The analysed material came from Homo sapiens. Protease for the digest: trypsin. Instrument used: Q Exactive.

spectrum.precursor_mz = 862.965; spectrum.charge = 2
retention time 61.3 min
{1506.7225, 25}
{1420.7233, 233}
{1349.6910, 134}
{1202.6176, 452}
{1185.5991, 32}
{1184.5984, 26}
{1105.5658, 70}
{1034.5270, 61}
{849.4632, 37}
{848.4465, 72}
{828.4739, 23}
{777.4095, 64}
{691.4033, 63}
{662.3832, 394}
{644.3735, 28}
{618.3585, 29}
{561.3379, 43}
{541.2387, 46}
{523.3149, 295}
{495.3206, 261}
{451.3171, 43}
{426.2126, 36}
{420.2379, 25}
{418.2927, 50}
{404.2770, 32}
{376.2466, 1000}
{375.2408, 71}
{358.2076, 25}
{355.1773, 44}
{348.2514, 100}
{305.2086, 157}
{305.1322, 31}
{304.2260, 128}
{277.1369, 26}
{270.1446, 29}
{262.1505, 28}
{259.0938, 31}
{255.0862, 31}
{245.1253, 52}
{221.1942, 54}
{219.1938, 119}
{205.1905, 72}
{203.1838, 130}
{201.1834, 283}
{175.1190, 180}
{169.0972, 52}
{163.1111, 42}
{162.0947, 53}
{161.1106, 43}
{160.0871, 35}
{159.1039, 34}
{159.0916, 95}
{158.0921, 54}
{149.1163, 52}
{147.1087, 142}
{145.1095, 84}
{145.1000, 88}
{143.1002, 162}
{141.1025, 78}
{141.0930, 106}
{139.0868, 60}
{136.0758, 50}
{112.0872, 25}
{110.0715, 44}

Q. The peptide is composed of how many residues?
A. The peptide has 13 residues.

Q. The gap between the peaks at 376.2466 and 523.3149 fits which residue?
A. The step is 147.0683; phenylalanine (F) has residue mass 147.0684 and matches it.

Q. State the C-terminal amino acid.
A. Arginine (R)

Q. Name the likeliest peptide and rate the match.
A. (+304.21)-AFPAWADTSVLSR (confidence 0.99)

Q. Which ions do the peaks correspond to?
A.
y1: 175.1190
y2: 262.1505
y5: 561.3379
y6: 662.3832
y7: 777.4095
y8: 848.4465
y9: 1034.5270
y10: 1105.5658
y11: 1202.6176
y12: 1349.6910
b1: 376.2466
b2: 523.3149
b4: 691.4033
y1-NH3: 158.0921
y2-NH3: 245.1253
y3-NH3: 358.2076
y6-H2O: 644.3735
y11-H2O: 1184.5984
y11-NH3: 1185.5991
a1: 348.2514
a2: 495.3206
internal-PA-CO: 141.1025
internal-PA: 169.0972
internal-PAW: 355.1773
internal-PAWA: 426.2126
internal-PAWAD: 541.2387
immonium R-NH3: 112.0872
immonium W: 159.0916